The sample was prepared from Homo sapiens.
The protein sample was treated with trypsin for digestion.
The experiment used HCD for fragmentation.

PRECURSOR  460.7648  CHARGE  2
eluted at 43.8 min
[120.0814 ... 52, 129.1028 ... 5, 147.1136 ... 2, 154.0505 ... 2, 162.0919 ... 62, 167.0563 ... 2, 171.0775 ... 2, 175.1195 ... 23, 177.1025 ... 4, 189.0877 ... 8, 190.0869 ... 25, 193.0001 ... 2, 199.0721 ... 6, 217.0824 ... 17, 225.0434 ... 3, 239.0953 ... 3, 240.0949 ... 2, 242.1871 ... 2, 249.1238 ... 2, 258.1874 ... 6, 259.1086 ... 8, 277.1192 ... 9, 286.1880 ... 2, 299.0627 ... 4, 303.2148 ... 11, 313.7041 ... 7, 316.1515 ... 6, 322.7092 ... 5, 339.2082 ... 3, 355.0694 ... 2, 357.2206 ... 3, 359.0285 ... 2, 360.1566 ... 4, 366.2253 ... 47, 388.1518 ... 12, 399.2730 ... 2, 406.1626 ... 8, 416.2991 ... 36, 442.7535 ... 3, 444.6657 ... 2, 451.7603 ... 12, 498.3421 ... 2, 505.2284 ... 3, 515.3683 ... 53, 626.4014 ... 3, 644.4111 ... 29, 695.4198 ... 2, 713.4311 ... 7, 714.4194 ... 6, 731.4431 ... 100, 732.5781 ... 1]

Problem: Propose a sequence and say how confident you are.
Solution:
  [Acetyl]-FSEVLKR (confidence 99%)

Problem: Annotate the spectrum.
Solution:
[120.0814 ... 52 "immonium F", 129.1028 ... 5 "unassigned", 147.1136 ... 2 "unassigned", 154.0505 ... 2 "unassigned", 162.0919 ... 62 "a1", 167.0563 ... 2 "unassigned", 171.0775 ... 2 "unassigned", 175.1195 ... 23 "y1", 177.1025 ... 4 "unassigned", 189.0877 ... 8 "int(SE-CO)", 190.0869 ... 25 "b1", 193.0001 ... 2 "unassigned", 199.0721 ... 6 "int(SE-H2O)", 217.0824 ... 17 "int(SE)", 225.0434 ... 3 "unassigned", 239.0953 ... 3 "unassigned", 240.0949 ... 2 "unassigned", 242.1871 ... 2 "int(LK)", 249.1238 ... 2 "a2", 258.1874 ... 6 "y4 2+", 259.1086 ... 8 "b2-H2O", 277.1192 ... 9 "b2", 286.1880 ... 2 "y2-NH3", 299.0627 ... 4 "unassigned", 303.2148 ... 11 "y2", 313.7041 ... 7 "y5-H2O 2+", 316.1515 ... 6 "int(SEV)", 322.7092 ... 5 "y5 2+", 339.2082 ... 3 "unassigned", 355.0694 ... 2 "unassigned", 357.2206 ... 3 "y6-H2O 2+", 359.0285 ... 2 "unassigned", 360.1566 ... 4 "unassigned", 366.2253 ... 47 "y6 2+", 388.1518 ... 12 "b3-H2O", 399.2730 ... 2 "y3-NH3", 406.1626 ... 8 "b3", 416.2991 ... 36 "y3", 442.7535 ... 3 "unassigned", 444.6657 ... 2 "unassigned", 451.7603 ... 12 "parent-H2O 2+", 498.3421 ... 2 "y4-NH3", 505.2284 ... 3 "b4", 515.3683 ... 53 "y4", 626.4014 ... 3 "y5-H2O", 644.4111 ... 29 "y5", 695.4198 ... 2 "unassigned", 713.4311 ... 7 "y6-H2O", 714.4194 ... 6 "y6-NH3", 731.4431 ... 100 "y6", 732.5781 ... 1 "unassigned"]

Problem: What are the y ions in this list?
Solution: y1, y2, y3, y4, y5 and y6.

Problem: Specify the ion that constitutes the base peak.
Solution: The peak at m/z 731.4431 is assigned to y6, which represents the last 6 residues (SEVLKR), charge 1+.